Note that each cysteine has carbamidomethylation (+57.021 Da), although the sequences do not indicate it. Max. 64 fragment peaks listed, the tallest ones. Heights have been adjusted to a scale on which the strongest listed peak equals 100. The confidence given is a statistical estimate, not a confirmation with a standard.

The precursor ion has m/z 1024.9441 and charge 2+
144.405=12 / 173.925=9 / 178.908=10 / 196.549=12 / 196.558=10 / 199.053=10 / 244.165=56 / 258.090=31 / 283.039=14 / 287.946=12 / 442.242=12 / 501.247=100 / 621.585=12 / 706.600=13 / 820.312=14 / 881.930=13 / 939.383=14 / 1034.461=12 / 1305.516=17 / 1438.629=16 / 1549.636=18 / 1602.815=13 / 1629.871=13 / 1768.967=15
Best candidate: FPHDNPFTYDGAADPCPK 60%
Precursor neutral mass: 2047.874 Da
Peak identities:
144.405=12 ? / 173.925=9 ? / 178.908=10 ? / 196.549=12 ? / 196.558=10 ? / 199.053=10 ? / 244.165=56 y2+ / 258.090=31 internal PC / 283.039=14 ? / 287.946=12 ? / 442.242=12 ? / 501.247=100 y4+ / 621.585=12 ? / 706.600=13 ? / 820.312=14 ? / 881.930=13 ? / 939.383=14 b8-NH3+ / 1034.461=12 ? / 1305.516=17 ? / 1438.629=16 y13+ / 1549.636=18 ? / 1602.815=13 ? / 1629.871=13 ? / 1768.967=15 ?

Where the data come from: Source species: Sparus aurata. Proteins were digested with trypsin. Analysis was carried out on Q Exactive.